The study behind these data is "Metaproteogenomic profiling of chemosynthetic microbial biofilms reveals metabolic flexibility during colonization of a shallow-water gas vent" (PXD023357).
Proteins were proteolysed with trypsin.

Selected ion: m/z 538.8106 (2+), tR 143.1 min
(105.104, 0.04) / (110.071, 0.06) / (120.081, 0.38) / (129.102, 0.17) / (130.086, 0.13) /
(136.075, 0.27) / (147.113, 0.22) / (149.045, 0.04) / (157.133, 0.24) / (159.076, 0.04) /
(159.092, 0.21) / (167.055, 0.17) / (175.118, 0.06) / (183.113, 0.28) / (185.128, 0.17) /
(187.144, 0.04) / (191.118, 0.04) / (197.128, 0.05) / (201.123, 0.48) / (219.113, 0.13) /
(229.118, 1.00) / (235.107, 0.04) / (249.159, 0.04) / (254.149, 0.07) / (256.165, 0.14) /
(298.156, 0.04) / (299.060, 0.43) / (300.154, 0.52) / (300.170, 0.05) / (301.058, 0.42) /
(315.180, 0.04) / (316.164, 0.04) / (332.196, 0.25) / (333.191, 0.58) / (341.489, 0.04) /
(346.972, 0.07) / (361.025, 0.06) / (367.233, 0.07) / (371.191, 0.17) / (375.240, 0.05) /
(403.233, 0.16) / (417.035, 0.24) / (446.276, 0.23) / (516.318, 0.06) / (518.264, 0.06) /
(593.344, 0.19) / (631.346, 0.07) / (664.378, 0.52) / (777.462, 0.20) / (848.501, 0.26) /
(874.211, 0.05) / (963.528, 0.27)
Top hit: LDAIAFIWK [more likely than not] or LDAIAFLWK [less likely]
Annotated peaks for the first candidate:
Imm-F: 120.081
y1-H2O: 129.102
y1-NH3: 130.086
y1: 147.113
AI-CO internal: 157.133
Imm-W: 159.092
AI internal: 185.128
AF-CO internal: 191.118
a2: 201.123
AF internal: 219.113
b2: 229.118
AIA internal: 256.165
b3: 300.154
IW internal: 300.170
y2-H2O: 315.180
y2-NH3: 316.164
IAF internal: 332.196
y2: 333.191
DAIA internal: 371.191
AIAF internal: 403.233
y3: 446.276
y4: 593.344
b6: 631.346
y5: 664.378
y6: 777.462
y7: 848.501
y8: 963.528